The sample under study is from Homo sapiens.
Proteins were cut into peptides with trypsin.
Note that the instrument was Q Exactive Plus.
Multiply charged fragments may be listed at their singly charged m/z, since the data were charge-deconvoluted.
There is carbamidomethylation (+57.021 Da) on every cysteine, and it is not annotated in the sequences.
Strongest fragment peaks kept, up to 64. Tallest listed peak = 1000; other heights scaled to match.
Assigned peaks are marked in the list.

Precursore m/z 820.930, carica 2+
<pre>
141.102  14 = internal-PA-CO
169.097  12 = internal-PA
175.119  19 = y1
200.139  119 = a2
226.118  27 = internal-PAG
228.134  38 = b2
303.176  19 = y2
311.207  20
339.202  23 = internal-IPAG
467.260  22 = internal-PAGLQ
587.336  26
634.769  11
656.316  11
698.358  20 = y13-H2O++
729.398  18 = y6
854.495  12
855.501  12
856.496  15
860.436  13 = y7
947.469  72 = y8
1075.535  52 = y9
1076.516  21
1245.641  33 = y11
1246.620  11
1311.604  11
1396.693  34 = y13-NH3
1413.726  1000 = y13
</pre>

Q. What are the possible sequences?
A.
1) NIPAGLQSMNQALQR (confidence 0.99)

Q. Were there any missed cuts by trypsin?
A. No missed cleavages.

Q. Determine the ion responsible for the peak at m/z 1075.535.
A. The peak at m/z 1075.535 is the ion y9, which here means the last 9 residues (QSMNQALQR), charge 1+.

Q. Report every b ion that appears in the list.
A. b2.